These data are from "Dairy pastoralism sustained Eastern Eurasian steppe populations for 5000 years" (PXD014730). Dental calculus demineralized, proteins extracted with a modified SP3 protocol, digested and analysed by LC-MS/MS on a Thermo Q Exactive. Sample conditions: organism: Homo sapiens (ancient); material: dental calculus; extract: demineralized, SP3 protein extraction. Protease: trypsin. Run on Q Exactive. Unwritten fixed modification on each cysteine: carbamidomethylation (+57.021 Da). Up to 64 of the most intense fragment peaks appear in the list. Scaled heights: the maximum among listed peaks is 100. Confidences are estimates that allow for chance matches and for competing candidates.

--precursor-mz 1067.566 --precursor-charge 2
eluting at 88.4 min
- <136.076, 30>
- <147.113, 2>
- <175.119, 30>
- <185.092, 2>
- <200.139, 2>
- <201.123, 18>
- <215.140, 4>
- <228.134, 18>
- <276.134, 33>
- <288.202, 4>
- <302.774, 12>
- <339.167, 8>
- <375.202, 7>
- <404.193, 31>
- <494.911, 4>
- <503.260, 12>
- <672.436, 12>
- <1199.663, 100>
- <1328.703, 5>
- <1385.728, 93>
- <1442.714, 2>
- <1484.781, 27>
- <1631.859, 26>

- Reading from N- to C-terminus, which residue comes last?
  Arginine (R).

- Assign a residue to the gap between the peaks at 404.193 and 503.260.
  The step is 99.067; valine (V) has residue mass 99.068 and matches it.

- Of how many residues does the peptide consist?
  A total of 19 residues.

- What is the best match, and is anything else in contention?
  FQQVFVGEPSVEDTVAILR
Est. probability: 0.99
Other candidates: none

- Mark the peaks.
  1199.66 → y11
1385.73 → y13
276.13 → b2
404.19 → b3
175.12 → y1
1484.78 → y14
1631.86 → y15
228.13 → internal QV
201.12 → internal TV
503.26 → b4
672.44 → y6
375.20 → internal QVF
1328.70 → y12
288.20 → y2
200.14 → internal QV-28
185.09 → internal PS